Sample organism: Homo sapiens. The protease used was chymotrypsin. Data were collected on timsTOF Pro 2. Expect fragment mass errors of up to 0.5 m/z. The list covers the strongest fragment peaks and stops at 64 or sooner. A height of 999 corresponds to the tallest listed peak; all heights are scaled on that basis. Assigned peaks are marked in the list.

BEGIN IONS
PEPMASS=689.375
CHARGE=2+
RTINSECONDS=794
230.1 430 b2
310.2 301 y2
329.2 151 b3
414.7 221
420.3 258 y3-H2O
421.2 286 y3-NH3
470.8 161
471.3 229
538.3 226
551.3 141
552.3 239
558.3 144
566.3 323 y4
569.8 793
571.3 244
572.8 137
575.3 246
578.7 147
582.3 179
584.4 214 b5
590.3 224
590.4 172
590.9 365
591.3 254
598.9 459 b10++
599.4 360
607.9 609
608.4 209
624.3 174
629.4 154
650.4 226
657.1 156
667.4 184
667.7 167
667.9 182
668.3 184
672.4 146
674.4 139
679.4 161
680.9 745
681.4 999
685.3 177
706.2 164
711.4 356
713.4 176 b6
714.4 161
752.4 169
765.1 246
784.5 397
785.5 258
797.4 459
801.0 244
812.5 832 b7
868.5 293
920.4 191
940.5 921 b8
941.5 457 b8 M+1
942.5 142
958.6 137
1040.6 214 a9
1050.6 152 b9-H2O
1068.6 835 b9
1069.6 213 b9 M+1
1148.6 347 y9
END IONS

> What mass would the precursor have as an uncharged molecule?
Computed: 1376.735 Da. Method: (m/z − 1.00728) × 2.

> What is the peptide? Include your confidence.
TQVVREVQQKY
Posterior probability: 99%
Other candidates: none

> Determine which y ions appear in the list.
y2, y4 and y9.

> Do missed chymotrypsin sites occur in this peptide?
Zero missed sites.

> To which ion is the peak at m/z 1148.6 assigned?
The identity of the m/z 1148.6 peak is y9: the last 9 residues (VVREVQQKY), charge 1+.

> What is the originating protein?
Rho GTPase-activating protein 1 (ARHGAP1, Q07960), residues 287 to 297.